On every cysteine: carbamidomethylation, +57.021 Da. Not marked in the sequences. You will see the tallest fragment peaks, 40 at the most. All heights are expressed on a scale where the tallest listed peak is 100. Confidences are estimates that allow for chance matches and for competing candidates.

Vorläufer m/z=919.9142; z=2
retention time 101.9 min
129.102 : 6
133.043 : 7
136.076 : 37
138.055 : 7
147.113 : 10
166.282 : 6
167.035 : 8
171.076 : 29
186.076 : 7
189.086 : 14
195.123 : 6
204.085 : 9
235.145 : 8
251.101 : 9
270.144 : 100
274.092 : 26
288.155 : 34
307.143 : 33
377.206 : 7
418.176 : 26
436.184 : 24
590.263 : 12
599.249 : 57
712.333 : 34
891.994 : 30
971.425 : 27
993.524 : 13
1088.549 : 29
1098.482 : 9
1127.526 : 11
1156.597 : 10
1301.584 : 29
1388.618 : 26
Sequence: STVYSSSGVCVLYECK - 0.90
Chemical formula: C78H123N19O28S2; Explained intensity: 72%; Bond coverage: 10 of 15; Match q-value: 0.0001; Protein's organism: Macaca mulatta
Fragment matches:
b3-H2O+: 270.144
y4+: 599.249
immonium Y: 136.076
y5+: 712.333
b3+: 288.155
y2+: 307.143
y11+: 1301.584
b2-H2O+: 171.076
y7+: 971.425
y12+: 1388.618
y3-H2O+: 418.176
y3+: 436.184
b2+: 189.086
y1+: 147.113
int. YS: 251.101
immonium C(cam): 133.043
y1-H2O+: 129.102

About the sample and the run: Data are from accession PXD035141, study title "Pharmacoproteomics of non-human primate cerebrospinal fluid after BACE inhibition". The sample was obtained from Macaca mulatta. Conditions of this sample: material: cerebrospinal fluid. Digestion was done with trypsin. Tandem mass spectra were obtained on Q Exactive by means of HCD fragmentation.